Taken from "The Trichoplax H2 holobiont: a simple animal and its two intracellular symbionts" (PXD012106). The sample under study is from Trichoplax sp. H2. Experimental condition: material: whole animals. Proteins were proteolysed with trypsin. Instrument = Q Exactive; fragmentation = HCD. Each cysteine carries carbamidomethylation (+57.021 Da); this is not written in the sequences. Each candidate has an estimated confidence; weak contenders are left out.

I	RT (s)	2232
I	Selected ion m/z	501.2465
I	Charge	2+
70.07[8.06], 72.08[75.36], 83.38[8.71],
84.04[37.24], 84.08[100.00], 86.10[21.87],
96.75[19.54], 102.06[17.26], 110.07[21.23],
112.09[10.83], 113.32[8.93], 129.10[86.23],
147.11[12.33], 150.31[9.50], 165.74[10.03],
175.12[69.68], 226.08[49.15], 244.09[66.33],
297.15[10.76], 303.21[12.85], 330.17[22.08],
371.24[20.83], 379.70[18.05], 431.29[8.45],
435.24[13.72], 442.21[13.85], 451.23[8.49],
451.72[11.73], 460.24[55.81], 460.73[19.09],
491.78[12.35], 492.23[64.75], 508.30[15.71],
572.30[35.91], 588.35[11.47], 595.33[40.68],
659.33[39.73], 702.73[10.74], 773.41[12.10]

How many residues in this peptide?
Residue count: 8.

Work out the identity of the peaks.
| m/z | ion |
|---|---|
| 175.12 | y1 |
| 435.24 | y3 |
| 572.30 | y4 |
| 659.33 | y5 |
| 330.17 | y5++ |
| 379.70 | y6++ |
| 244.09 | b2 |
| 371.24 | y3-CH4SO |
| 508.30 | y4-CH4SO |
| 595.33 | y5-CH4SO |
| 226.08 | b2-H2O |
| 102.06 | a1 |
| 72.08 | imm. V |
| 84.04 | imm. E-H2O |
| 86.10 | imm. L/I |
| 110.07 | imm. H |
| 112.09 | imm. R-NH3 |

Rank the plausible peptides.
#1 ENVSHM[+15.9949]IR, 0.99